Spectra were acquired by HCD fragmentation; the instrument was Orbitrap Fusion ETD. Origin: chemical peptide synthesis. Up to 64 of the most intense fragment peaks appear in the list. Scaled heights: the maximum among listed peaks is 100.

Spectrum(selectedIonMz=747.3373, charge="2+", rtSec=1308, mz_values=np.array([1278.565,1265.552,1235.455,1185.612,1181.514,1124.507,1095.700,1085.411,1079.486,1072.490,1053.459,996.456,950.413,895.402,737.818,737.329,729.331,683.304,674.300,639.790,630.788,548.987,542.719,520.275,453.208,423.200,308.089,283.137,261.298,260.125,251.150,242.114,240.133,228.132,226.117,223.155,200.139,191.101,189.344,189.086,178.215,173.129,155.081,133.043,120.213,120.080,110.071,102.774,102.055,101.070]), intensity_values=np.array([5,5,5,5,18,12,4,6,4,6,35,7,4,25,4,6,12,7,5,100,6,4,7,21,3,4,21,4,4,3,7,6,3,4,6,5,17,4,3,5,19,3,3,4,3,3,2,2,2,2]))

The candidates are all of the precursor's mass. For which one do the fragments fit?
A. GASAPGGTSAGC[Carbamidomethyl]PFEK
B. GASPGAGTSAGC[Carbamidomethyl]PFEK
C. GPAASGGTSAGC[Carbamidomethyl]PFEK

It's B: GASPGAGTSAGC[Carbamidomethyl]PFEK. Compare the matched b and y ions: 8 for A, 10 for B and 7 for C.

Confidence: 99%
Peaks accounted for: 520.275 y4, 737.329 y6, 895.402 y8, 996.456 y9, 1053.459 y10, 1124.507 y11, 1181.514 y12, 1278.565 y13, 639.790 y13^2, 683.304 y14^2, 630.788 y13-H2O^2, 674.300 y14-H2O^2, 423.200 b6-H2O, 101.070 a2, 155.081 int PG, 189.086 int TS, 226.117 int PGA, 242.114 int SPG, 260.125 int TSA, 283.137 int PGAG, 102.055 imm E, 120.080 imm F, 133.043 imm C(cam)